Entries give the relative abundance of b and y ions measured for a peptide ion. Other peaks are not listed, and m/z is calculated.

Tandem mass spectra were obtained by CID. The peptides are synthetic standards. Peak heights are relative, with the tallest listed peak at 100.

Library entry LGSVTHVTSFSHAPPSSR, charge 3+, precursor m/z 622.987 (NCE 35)
(175.095,1) "y3++",
(175.119,1) "y1+",
(223.622,1) "y4++",
(258.145,3) "b3+",
(262.151,1) "y2+",
(272.148,5) "y5++",
(298.164,1) "b6++",
(307.666,1) "y6++",
(349.183,1) "y3+",
(357.213,2) "b4+",
(376.196,7) "y7++",
(398.222,2) "b8++",
(419.712,3) "y8++",
(446.236,8) "y4+",
(458.261,3) "b5+",
(493.246,3) "y9++",
(515.272,3) "b10++",
(536.762,6) "y10++",
(543.289,100) "y5+",
(587.286,10) "y11++",
(595.320,12) "b6+",
(614.326,61) "y6+",
(627.317,12) "b12++",
(636.820,3) "y12++",
(662.836,71) "b13++",
(694.388,6) "b7+",
(705.350,24) "y13++",
(711.362,3) "b14++",
(751.385,6) "y7+",
(755.873,36) "y14++",
(759.889,4) "b15++",
(795.436,3) "b8+",
(803.405,4) "b16++",
(805.408,8) "y15++",
(838.417,3) "y8+",
(846.921,3) "b17++",
(848.924,8) "y16++",
(877.434,8) "y17++",
(882.468,2) "b9+",
(985.485,1) "y9+",
(1029.536,2) "b10+",
(1072.517,1) "y10+",
(1116.568,7) "b11+",
(1173.565,2) "y11+",
(1253.627,1) "b12+",
(1272.633,1) "y12+",
(1324.664,2) "b13+"

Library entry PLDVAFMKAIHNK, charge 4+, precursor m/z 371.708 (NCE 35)
(131.081,1) "y2++",
(133.410,1) "y3+++",
(147.113,6) "y1+",
(171.104,2) "y4+++",
(199.611,13) "y3++",
(211.144,10) "b2+",
(237.482,1) "y6+++",
(256.153,2) "y4++",
(261.156,11) "y2+",
(281.162,9) "y7+++",
(291.672,7) "y5++",
(326.171,28) "b3+",
(330.185,26) "y8+++",
(355.719,26) "y6++",
(386.887,5) "y10+++",
(398.215,10) "y3+",
(408.558,6) "b11+++",
(421.239,43) "y7++",
(425.229,50) "y11+++",
(425.239,50) "b4+",
(446.573,3) "b12+++",
(451.744,1) "b8++",
(487.262,8) "b9++",
(494.773,100) "y8++",
(496.277,35) "b5+",
(511.299,3) "y4+",
(530.292,51) "y9++",
(543.804,4) "b10++",
(579.826,18) "y10++",
(582.336,12) "y5+",
(612.334,4) "b11++",
(637.340,13) "y11++",
(643.345,5) "b6+",
(669.355,1) "b12++",
(693.882,1) "y12++",
(710.431,5) "y6+",
(774.385,1) "b7+",
(902.480,1) "b8+"

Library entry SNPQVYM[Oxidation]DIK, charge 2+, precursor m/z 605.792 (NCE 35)
(202.082,2) "b2+",
(260.197,2) "y2+",
(299.135,1) "b3+",
(343.165,1) "y5++",
(375.224,1) "y3+",
(427.194,1) "b4+",
(456.728,1) "y7++",
(505.255,100) "y8++",
(522.259,1) "y4+",
(526.262,3) "b5+",
(562.276,1) "y9++",
(685.323,8) "y5+",
(689.325,1) "b6+",
(784.391,3) "y6+",
(836.361,1) "b7+",
(912.450,1) "y7+",
(951.388,1) "b8+",
(1009.502,10) "y8+",
(1064.472,4) "b9+",
(1123.545,1) "y9+"

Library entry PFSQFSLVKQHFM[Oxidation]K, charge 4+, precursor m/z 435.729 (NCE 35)
(147.113,4) "y1+",
(221.112,1) "y3++",
(236.116,1) "y5+++",
(245.128,14) "b2+",
(289.641,4) "y4++",
(294.148,3) "y2+",
(311.837,7) "y7+++",
(332.160,4) "b3+",
(349.532,28) "y8+++",
(353.671,3) "y5++",
(378.543,35) "y9+++",
(417.718,41) "y6++",
(441.217,7) "y3+",
(460.219,66) "b4+",
(467.252,100) "y7++",
(470.252,1) "y11+++",
(482.922,1) "b12+++",
(499.262,50) "y12+++",
(517.787,7) "b9++",
(523.794,88) "y8++",
(548.285,45) "y13+++",
(567.310,86) "y9++",
(578.276,4) "y4+",
(607.287,24) "b5+",
(640.845,48) "y10++",
(650.346,3) "b11++",
(694.320,11) "b6+",
(704.874,5) "y11++",
(706.334,9) "y5+",
(748.390,3) "y12++",
(807.404,2) "b7+",
(834.429,3) "y6+",
(906.472,1) "b8+",
(933.497,1) "y7+",
(1034.567,1) "b9+",
(1046.582,1) "y8+"

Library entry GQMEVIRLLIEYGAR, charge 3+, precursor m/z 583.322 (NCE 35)
(175.119,3) "y1+",
(186.087,5) "b2+",
(246.156,3) "y2+",
(298.145,1) "y5++",
(303.178,17) "y3+",
(317.128,3) "b3+",
(354.687,8) "y6++",
(407.716,4) "b7++",
(411.229,3) "y7++",
(446.170,4) "b4+",
(464.258,18) "b8++",
(466.241,30) "y4+",
(467.771,6) "y8++",
(520.800,100) "b9++",
(545.239,9) "b5+",
(545.822,12) "y9++",
(577.342,32) "b10++",
(595.283,39) "y5+",
(602.364,16) "y10++",
(641.863,39) "b11++",
(651.898,10) "y11++",
(658.323,6) "b6+",
(708.367,64) "y6+",
(716.420,25) "y12++",
(723.395,32) "b12++",
(751.905,10) "b13++",
(781.940,71) "y13++",
(787.424,5) "b14++",
(814.424,4) "b7+",
(821.452,3) "y7+",
(927.508,10) "b8+",
(934.536,2) "y8+",
(1040.592,10) "b9+",
(1153.676,2) "b10+",
(1282.719,1) "b11+"

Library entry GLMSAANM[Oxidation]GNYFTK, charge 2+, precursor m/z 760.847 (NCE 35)
(248.160,12) "y2+",
(302.153,3) "b3+",
(389.185,10) "b4+",
(395.229,47) "y3+",
(460.222,13) "b5+",
(531.240,20) "y9++",
(531.260,20) "b6+",
(558.292,64) "y4+",
(566.758,7) "y10++",
(610.274,45) "y11++",
(645.302,7) "b7+",
(672.335,10) "y5+",
(675.794,63) "y12++",
(729.357,63) "y6+",
(732.336,4) "y13++",
(792.338,14) "b8+",
(849.359,5) "b9+",
(876.392,27) "y7+",
(963.402,73) "b10+",
(990.435,81) "y8+",
(1061.472,100) "y9+",
(1126.466,39) "b11+",
(1132.509,33) "y10+",
(1219.541,31) "y11+",
(1273.534,20) "b12+",
(1350.582,1) "y12+",
(1374.582,21) "b13+"

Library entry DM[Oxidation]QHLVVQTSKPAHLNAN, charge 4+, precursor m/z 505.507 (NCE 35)
(204.098,6) "y2+",
(263.070,14) "b2+",
(264.597,6) "b4++",
(318.141,5) "y3+",
(320.164,1) "y6++",
(321.139,9) "b5++",
(351.521,2) "y10+++",
(368.690,5) "y7++",
(370.673,17) "b6++",
(391.128,15) "b3+",
(394.207,6) "y11+++",
(420.208,24) "b7++",
(427.230,20) "y12+++",
(428.552,12) "b11+++",
(431.225,14) "y4+",
(432.738,8) "y8++",
(460.253,7) "y13+++",
(460.903,15) "b12+++",
(476.254,39) "y9++",
(484.237,37) "b8++",
(484.582,37) "b13+++",
(526.778,33) "y10++",
(528.187,29) "b4+",
(530.268,25) "b14+++",
(534.761,13) "b9++",
(543.634,11) "y15+++",
(568.284,37) "y5+",
(586.320,51) "y16+++",
(590.807,57) "y11++",
(605.977,100) "b16+++",
(629.656,92) "b17+++",
(635.332,22) "y17+++",
(639.321,12) "y6+",
(640.341,95) "y12++",
(641.271,30) "b5+",
(642.324,24) "b11++",
(689.875,39) "y13++",
(690.851,17) "b12++",
(726.369,3) "b13++",
(736.374,17) "y7+",
(740.340,28) "b6+",
(746.418,10) "y14++",
(794.899,10) "b14++",
(839.408,12) "b7+",
(851.441,2) "b15++",
(864.469,2) "y8+",
(908.462,1) "b16++",
(943.981,1) "b17++",
(951.501,1) "y9+",
(952.494,1) "y17++",
(967.467,3) "b8+",
(1052.548,1) "y10+",
(1068.514,1) "b9+",
(1155.546,1) "b10+",
(1279.675,1) "y12+"